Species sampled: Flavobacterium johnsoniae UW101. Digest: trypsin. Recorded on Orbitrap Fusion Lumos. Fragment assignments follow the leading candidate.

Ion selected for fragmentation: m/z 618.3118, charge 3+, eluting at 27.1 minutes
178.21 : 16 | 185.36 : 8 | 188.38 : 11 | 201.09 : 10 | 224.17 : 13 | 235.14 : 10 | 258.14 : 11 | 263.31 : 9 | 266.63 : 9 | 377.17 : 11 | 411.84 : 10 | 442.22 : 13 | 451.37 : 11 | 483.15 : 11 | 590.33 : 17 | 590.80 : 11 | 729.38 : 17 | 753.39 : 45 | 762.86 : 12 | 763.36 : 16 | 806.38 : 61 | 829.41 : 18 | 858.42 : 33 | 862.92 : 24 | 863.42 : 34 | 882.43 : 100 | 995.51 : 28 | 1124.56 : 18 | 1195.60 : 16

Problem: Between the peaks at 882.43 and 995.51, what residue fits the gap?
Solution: Between the peaks lies a gap of 113.08, matching leucine or isoleucine (L/I), for which the residue mass is 113.08.

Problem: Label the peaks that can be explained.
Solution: 201.09 -> int(AE) | 224.17 -> b2-H2O | 258.14 -> y2-H2O | 590.33 -> y5 | 729.38 -> b7 | 753.39 -> y6 | 762.86 -> y13++ | 763.36 -> y13++ isotope | 806.38 -> y14++ | 858.42 -> b8 | 862.92 -> y15++ | 863.42 -> y15++ isotope | 882.43 -> y7 | 995.51 -> y8 | 1124.56 -> y9 | 1195.60 -> y10

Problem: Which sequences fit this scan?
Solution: KLSAEEAEIEYARSEK
P(correct): 0.99

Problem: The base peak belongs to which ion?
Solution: The ion y7 gives the peak at m/z 882.43; it corresponds to the last 7 residues (EYARSEK), charge 1+.